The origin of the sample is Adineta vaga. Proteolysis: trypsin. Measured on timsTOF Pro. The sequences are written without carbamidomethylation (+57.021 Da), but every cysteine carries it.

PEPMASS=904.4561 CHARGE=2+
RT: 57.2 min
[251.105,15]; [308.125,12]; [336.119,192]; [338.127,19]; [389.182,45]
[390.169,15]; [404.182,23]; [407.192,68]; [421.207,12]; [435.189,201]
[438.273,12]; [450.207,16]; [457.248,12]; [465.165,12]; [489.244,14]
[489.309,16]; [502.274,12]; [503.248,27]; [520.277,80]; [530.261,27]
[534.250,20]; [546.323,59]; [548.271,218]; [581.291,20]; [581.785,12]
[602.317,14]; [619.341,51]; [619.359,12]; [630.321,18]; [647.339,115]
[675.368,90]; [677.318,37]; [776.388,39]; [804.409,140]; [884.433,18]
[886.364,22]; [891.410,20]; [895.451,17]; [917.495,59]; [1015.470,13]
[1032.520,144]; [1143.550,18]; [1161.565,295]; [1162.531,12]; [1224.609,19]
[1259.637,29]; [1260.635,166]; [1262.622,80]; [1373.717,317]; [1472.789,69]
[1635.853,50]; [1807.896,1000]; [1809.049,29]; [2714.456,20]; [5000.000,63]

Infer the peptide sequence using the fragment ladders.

For precursor m/z 904.4561 and charge 2+: neutral mass 1806.898 Da.

From a start of water plus a proton (19.018), the y ions read from the C-terminal end:
y? 489.309: +470.291 = a gap, left open
y? 546.323: +57.014 = G
y? 675.368: +129.045 = E
y? 804.409: +129.041 = E
y? 917.495: +113.086 = L/I
y? 1032.520: +115.025 = D
y? 1161.565: +129.045 = E
y? 1260.635: +99.070 = V
y? 1373.717: +113.082 = L/I
y? 1472.789: +99.072 = V
y? 1635.853: +163.064 = Y
Interval from the last y ion to the full peptide (MH+): 172.05 = perhaps D + G (order unknown)

b series, N-terminal residue first, counted from a proton (1.007):
b? 336.119: +335.112 = a gap, left open
b? 435.189: +99.070 = V
b? 548.271: +113.082 = L/I
b? 647.339: +99.068 = V
b? 776.388: +129.049 = E
b? 891.410: +115.022 = D

Putting the steps together: {172.05}YVLVEDLEEG{470.291}. This is not a full sequence. L stands for leucine or isoleucine, which have the same mass.

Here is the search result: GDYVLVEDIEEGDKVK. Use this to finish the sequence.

172.05 Da is GD, whose residues add up to 172.048.
470.291 Da is DKVK, whose residues add up to 470.285.
Its calculated mass is 1806.889 Da, and the precursor gives 1806.898.

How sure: 0.99
Ions assigned: 308.125 = a3, 336.119 = b3, 407.192 = a4, 435.189 = b4, 489.309 = y4, 520.277 = a5, 530.261 = b5-18, 546.323 = y5, 548.271 = b5, 581.291 = y10(2+), 619.341 = a6, 647.339 = b6, 675.368 = y6, 776.388 = b7, 804.409 = y7, 891.410 = b8, 895.451 = prec-18(2+), 917.495 = y8, 1032.520 = y9, 1143.550 = y10-18, 1161.565 = y10, 1260.635 = y11, 1373.717 = y12, 1472.789 = y13, 1635.853 = y14, 1807.896 = prec